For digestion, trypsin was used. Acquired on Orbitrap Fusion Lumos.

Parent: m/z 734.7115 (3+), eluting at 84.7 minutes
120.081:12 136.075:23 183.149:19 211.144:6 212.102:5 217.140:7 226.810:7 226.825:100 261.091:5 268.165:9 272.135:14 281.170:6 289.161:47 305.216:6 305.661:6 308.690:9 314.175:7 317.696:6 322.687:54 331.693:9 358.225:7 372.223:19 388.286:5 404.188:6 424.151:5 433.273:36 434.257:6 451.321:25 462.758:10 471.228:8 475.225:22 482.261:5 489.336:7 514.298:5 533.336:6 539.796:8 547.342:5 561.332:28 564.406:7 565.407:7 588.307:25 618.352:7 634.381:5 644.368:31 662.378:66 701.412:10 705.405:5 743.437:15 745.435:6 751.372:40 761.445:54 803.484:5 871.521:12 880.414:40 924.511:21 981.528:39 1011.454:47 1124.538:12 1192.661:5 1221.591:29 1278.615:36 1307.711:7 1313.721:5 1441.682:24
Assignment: (tmtpro)-QQTVYGPLMEYIADNR
Assignment confidence: firm, 99%
Chemical formula: C91[13C]7H153N23[15N]2O30S | Intensity explained: 64% | Bond coverage: 14 of 15 | Observed mass: 2201.113 Da | Order not fixed by the main ion series: N15-R16
Peaks accounted for: immonium Y (136.075); int. PL-CO (183.149); int. PL (211.144); int. ME (261.091); int. GPL (268.165); y2-NH3 (272.135); y2 (289.161); cleaved tag (305.216); y3 (404.188); int. MEY (424.151); b1 (433.273); int. PLME (471.228); y4 (475.225); a2 (533.336); b2 (561.332); y5 (588.307); a3 (634.381); b3-H2O (644.368); b3 (662.378); b4-H2O (743.437); y6 (751.372); b4 (761.445); y7 (880.414); b5 (924.511); b6 (981.528); y8 (1011.454); y9 (1124.538); y10 (1221.591); y11 (1278.615); y12 (1441.682)